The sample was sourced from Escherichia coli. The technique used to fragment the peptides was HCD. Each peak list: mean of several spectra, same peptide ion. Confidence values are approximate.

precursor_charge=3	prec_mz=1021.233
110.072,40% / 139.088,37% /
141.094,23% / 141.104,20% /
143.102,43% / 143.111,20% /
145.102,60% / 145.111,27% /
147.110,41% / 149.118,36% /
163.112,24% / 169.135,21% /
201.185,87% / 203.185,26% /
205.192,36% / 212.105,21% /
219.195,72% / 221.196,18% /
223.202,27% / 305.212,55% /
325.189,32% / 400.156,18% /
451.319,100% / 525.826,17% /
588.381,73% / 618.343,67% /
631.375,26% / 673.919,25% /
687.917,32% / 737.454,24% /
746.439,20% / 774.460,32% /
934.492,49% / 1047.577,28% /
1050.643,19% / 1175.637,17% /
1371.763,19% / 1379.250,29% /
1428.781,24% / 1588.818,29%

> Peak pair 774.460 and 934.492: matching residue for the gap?
The peaks are 160.032 apart, matching cysteine (C) with carbamidomethylation with residue mass 160.031.

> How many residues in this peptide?
Length: 18 residues.

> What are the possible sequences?
[iTRAQ8plex]-PTDK[iTRAQ8plex]PNLVC[Carbamidomethyl]GPVQIC[Carbamidomethyl]WHK[iTRAQ8plex] - very strong, 99%

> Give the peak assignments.
immonium H = 110.072, internal PN = 212.105, intact tag = 305.212, internal PNL = 325.189, y1+ = 451.319, b4++ = 525.826, y2+ = 588.381, b3+ = 618.343, b6++ = 631.375, b7++ = 687.917, b8++ = 737.454, internal TDK[iTRAQ8plex]P = 746.439, y3+ = 774.460, y4+ = 934.492, y5+ = 1047.577, b4+ = 1050.643, y6+ = 1175.637, y8+ = 1371.763, y9+ = 1428.781, y10+ = 1588.818